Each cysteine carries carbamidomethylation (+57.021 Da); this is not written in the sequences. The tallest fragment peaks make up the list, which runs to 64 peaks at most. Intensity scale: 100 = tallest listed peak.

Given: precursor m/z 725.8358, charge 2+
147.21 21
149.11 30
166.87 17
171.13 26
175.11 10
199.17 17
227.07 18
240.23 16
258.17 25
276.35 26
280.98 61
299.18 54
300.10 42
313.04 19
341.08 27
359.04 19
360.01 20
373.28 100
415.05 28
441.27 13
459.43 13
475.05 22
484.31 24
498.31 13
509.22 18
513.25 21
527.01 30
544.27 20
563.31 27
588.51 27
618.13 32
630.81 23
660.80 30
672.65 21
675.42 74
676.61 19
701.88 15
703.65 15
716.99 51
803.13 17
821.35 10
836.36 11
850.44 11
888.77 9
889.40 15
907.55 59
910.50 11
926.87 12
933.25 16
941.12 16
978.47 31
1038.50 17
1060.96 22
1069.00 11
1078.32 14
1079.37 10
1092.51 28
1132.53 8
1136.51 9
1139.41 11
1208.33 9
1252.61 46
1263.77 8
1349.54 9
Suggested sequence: TPCNAGTFTQPEK - 99%
Formula: C61H95N17O22S; Calculated mass: 1449.6558 Da; Share of listed intensity explained: 43%; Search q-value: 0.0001; From protein: Mitotic checkpoint protein BUB3 (bub3, U3JAH9); Protein positions: 139-151; Neutral mass: 1449.657 Da
Ion assignments: 147.21 (y1); 171.13 (a2); 199.17 (b2); 258.17 (y2-H2O); 276.35 (y2); 341.08 (b3-H2O); 359.04 (b3); 373.28 (y3); 484.31 (y4-NH3); 544.27 (b5); 675.42 (y12^2); 716.99 (parent-H2O^2); 850.44 (y7); 889.40 (y8-H2O); 907.55 (y8); 978.47 (y9); 1078.32 (b10); 1079.37 (b10 iso1); 1092.51 (y10); 1252.61 (y11); 1349.54 (y12)

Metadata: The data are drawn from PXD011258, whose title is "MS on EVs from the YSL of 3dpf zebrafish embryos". The sample analysed here came from Danio rerio. The sample: material: extracellular vesicles. Enzyme: trypsin. Fragmentation was carried out by HCD, with LTQ Orbitrap as the instrument. Fragment m/z values are accurate only to about 0.5.